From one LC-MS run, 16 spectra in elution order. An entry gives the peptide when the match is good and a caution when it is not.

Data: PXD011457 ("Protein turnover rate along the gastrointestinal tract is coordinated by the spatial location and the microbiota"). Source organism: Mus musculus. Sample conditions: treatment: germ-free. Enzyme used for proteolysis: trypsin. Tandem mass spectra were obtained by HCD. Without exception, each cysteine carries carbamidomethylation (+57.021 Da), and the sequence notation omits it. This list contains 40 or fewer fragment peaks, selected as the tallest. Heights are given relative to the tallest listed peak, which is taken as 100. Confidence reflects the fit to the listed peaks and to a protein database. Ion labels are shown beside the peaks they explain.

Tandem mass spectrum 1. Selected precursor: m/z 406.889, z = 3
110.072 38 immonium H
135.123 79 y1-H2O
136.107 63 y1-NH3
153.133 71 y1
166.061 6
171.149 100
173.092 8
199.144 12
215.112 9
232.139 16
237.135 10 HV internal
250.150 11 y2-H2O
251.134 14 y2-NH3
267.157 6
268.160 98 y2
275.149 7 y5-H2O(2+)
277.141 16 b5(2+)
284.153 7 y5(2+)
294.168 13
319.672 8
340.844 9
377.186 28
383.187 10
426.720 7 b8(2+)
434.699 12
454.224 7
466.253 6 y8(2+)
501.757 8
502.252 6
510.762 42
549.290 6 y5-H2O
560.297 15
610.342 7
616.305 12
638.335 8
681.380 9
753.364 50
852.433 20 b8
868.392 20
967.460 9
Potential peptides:
1. SLSQHVEAVDK[Label:13C(6)] (prob. 90%)
Backbone bonds with an ion: 6 of 10
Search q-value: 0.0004
Protein: Cerebellar degeneration-related protein 2-like (Cdr2l, A2A6T1)

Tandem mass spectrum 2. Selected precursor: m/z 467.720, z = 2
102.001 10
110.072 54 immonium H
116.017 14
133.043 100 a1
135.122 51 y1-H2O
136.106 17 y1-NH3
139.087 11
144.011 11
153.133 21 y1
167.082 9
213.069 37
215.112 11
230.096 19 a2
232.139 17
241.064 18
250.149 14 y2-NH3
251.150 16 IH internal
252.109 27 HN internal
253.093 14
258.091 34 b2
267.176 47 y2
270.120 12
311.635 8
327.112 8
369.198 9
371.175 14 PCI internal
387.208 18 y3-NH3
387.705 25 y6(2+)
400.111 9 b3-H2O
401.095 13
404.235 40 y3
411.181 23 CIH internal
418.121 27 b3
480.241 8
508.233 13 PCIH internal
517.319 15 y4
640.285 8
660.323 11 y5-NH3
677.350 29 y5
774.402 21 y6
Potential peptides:
1. CPCIHNK[Label:13C(6)] (prob. 99%)
Backbone bonds with an ion: 6 of 6
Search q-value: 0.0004
Protein: Mucin-2 (Muc2, Q80Z19)

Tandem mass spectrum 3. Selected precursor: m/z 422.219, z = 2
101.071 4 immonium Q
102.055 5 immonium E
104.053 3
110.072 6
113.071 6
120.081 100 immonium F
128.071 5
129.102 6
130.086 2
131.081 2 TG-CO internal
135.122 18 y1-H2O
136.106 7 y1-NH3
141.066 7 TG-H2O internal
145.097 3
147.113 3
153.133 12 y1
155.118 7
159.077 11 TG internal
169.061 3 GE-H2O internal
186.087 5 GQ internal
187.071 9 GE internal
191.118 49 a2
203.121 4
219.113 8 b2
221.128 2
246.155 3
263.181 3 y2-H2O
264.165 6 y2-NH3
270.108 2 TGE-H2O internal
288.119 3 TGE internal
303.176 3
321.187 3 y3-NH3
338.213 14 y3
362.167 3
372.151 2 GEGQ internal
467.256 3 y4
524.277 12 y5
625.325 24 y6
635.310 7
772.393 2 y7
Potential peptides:
1. AFTGEGQK[Label:13C(6)] (prob. 99%)
Backbone bonds with an ion: 6 of 7
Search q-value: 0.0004
Protein: NSFL1 cofactor p47 (Nsfl1c, Q9CZ44)

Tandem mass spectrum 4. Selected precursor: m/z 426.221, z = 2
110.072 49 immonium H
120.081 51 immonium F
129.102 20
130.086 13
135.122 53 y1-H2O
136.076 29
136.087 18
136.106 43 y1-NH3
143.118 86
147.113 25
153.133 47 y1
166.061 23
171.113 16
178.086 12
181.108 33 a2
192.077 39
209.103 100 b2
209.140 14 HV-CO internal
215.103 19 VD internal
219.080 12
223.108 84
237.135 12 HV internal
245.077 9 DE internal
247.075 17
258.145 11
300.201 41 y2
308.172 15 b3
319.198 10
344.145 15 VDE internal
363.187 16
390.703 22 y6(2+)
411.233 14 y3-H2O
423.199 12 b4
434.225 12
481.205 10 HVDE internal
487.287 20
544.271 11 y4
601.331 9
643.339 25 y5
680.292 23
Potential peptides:
1. AHVDEFK[Label:13C(6)] (prob. 99%)
Backbone bonds with an ion: 6 of 6
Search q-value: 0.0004
Protein: UTP--glucose-1-phosphate uridylyltransferase (Ugp2, Q91ZJ5)

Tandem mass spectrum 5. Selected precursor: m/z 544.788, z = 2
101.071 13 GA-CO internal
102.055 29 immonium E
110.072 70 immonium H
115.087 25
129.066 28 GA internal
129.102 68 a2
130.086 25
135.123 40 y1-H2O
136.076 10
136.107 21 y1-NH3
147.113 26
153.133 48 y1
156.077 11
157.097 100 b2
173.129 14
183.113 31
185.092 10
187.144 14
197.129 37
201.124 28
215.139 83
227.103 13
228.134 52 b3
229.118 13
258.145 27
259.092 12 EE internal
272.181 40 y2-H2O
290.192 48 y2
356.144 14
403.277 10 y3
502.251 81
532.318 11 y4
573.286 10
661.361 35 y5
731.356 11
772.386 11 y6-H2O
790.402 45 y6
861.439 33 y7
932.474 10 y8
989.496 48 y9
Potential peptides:
1. VGAAEEELHK[Label:13C(6)] (prob. 99%)
Backbone bonds with an ion: 9 of 9
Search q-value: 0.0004
Protein: Ribosome-binding protein 1 (Rrbp1, Q99PL5)

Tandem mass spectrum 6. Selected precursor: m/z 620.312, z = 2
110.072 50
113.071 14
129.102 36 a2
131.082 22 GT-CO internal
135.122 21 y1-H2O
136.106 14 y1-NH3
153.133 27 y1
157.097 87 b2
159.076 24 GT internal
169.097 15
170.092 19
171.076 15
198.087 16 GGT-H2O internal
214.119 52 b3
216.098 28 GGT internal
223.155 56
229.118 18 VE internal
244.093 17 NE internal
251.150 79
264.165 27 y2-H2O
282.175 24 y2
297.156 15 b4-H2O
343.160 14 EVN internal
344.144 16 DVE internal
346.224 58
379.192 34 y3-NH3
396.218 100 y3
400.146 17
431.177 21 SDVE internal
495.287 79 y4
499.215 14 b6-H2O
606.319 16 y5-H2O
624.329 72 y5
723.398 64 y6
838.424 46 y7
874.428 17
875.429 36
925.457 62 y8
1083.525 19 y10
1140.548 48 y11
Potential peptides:
1. VGGTSDVEVNEK[Label:13C(6)] (prob. 99%)
Backbone bonds with an ion: 11 of 11
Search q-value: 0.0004
Protein: 60 kDa heat shock protein, mitochondrial (Hspd1, P63038)

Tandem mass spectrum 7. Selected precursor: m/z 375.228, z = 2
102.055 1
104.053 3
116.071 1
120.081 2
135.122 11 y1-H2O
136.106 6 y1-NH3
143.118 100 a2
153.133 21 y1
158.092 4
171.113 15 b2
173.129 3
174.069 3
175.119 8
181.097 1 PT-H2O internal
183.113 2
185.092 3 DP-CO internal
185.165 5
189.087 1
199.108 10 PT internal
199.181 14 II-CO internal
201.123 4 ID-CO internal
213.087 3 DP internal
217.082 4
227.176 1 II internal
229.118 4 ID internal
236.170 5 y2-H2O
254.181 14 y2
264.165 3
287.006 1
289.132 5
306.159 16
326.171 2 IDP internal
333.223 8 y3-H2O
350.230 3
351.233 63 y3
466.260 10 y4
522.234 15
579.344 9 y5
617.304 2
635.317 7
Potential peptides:
1. GIIDPTK[Label:13C(6)] (prob. 98%)
Backbone bonds with an ion: 5 of 6
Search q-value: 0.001

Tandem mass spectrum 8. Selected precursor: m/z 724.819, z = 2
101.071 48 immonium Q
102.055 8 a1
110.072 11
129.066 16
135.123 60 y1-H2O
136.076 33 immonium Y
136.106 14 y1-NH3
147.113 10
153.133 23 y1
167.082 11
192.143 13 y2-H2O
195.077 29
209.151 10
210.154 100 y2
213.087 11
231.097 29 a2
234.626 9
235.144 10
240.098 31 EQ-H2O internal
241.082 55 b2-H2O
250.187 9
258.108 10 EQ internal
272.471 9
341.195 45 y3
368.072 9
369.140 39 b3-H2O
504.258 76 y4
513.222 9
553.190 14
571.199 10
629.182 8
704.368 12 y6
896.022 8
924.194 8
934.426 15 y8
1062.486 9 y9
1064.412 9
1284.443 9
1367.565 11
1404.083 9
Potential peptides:
1. EEQQDDTVYMGK[Label:13C(6)] (prob. 95%)
Backbone bonds with an ion: 7 of 11
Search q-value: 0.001
Protein: Dynactin subunit 1 (Dctn1, O08788)

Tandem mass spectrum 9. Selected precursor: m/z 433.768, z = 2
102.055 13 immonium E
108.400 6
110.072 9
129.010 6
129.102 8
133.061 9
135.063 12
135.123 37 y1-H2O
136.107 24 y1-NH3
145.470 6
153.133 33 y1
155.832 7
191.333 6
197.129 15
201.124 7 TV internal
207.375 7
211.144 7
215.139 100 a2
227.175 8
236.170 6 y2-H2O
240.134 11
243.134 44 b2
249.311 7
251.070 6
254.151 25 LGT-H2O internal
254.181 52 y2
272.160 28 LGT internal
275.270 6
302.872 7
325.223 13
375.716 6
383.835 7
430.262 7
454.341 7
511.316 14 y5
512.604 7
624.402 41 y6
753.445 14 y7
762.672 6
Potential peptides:
1. LELGTVTK[Label:13C(6)] (prob. 99%)
Backbone bonds with an ion: 5 of 7
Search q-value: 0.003
Protein: Arpin (Arpin, Q9D0A3)

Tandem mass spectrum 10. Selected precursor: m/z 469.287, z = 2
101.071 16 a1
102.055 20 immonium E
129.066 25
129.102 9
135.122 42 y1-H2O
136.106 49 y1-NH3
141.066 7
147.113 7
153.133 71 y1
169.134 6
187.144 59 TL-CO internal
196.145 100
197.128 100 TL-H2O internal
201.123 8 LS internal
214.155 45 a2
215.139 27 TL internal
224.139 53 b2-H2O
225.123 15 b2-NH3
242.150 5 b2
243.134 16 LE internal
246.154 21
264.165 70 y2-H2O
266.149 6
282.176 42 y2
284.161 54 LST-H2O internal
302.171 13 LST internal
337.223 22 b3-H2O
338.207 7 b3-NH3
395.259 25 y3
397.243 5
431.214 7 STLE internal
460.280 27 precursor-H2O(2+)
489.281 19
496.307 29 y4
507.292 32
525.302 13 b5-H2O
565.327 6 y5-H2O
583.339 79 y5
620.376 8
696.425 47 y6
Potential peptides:
1. QLLSTLEK[Label:13C(6)] (prob. 99%)
Backbone bonds with an ion: 6 of 7
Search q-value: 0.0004
Protein: Myosin-14 (Myh14, Q6URW6)

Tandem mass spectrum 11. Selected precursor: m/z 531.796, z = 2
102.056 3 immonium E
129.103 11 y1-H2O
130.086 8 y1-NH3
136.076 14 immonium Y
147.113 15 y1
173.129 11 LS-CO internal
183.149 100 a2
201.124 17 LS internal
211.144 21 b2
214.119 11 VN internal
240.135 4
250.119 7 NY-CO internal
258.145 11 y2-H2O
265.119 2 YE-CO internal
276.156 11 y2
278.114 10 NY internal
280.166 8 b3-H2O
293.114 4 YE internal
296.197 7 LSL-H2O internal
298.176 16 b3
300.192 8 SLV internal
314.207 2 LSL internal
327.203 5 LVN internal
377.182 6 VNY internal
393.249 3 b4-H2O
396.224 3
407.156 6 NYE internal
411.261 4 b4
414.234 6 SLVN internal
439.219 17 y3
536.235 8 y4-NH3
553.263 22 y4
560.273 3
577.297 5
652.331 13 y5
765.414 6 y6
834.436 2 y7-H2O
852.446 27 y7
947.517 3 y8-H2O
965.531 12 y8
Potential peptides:
1. PLSLVNYEK (prob. 99%)
Backbone bonds with an ion: 8 of 8
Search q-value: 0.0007

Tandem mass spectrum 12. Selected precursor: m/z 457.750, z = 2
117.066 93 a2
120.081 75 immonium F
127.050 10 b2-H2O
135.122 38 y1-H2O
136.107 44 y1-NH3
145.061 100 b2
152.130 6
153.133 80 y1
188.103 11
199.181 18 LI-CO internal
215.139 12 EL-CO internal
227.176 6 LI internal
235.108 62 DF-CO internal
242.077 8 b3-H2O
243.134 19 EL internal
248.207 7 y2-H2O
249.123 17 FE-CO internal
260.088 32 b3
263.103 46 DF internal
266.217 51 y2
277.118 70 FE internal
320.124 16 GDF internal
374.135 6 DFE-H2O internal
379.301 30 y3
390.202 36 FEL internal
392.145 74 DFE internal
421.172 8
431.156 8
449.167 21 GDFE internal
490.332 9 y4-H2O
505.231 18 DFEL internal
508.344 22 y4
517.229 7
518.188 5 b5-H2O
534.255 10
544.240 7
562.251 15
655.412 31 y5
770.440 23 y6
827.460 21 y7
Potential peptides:
1. SGDFELIK[Label:13C(6)] (prob. 99%)
Backbone bonds with an ion: 7 of 7
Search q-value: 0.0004
Protein: Mucin-2 (Muc2, Q80Z19)

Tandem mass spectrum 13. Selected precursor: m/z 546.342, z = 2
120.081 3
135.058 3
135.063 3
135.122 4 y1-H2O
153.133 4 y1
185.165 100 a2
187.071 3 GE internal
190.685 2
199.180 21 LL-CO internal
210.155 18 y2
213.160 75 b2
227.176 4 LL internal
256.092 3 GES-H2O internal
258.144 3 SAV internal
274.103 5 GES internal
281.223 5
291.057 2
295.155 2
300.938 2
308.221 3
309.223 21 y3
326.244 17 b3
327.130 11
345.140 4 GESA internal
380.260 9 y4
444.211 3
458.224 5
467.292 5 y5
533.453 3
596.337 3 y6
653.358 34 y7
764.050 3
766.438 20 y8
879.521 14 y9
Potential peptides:
1. LVLLGESAVGK[Label:13C(6)] (prob. 99%)
Backbone bonds with an ion: 9 of 10
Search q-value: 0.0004

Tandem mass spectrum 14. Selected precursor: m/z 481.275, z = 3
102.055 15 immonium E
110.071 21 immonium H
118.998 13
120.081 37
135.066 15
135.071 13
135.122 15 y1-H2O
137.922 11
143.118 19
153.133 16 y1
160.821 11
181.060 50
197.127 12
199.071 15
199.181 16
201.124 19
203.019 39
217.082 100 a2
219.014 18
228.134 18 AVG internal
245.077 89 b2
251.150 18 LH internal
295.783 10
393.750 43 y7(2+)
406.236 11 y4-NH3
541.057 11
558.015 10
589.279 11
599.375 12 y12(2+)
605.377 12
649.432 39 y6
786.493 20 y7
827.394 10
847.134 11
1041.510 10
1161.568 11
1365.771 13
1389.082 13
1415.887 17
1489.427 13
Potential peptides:
1. DEAVGALHLIQAAK[Label:13C(6)] (prob. 80%)

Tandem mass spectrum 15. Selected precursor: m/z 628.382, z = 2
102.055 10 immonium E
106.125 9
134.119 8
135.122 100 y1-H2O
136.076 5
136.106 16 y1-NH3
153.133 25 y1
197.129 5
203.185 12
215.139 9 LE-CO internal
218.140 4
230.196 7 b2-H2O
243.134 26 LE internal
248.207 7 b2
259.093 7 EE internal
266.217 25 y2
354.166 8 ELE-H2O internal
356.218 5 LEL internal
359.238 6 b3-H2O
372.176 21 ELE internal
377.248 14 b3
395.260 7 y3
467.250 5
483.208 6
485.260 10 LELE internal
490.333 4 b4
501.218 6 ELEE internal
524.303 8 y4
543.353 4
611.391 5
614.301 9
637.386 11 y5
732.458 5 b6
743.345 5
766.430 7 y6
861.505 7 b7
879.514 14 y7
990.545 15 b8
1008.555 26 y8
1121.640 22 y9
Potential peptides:
1. K[Label:13C(6)]LELELEELK[Label:13C(6)] (prob. 99%)
Backbone bonds with an ion: 9 of 9
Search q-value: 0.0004
Protein: Myosin-14 (Myh14, Q6URW6)

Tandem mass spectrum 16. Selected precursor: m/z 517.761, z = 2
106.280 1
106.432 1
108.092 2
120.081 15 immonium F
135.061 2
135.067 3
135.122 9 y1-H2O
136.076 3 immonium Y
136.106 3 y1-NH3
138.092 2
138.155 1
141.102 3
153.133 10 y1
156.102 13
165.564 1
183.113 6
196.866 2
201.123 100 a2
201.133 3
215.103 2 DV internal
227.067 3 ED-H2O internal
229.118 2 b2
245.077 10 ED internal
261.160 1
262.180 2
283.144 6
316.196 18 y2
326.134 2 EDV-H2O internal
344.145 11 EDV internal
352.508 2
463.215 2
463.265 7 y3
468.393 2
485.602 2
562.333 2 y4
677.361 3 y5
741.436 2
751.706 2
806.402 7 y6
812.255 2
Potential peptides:
1. DIEDVFYK[Label:13C(6)] (prob. 99%)
Backbone bonds with an ion: 6 of 7
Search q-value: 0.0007
Protein: Serine/arginine-rich splicing factor 1 (Srsf1, Q6PDM2)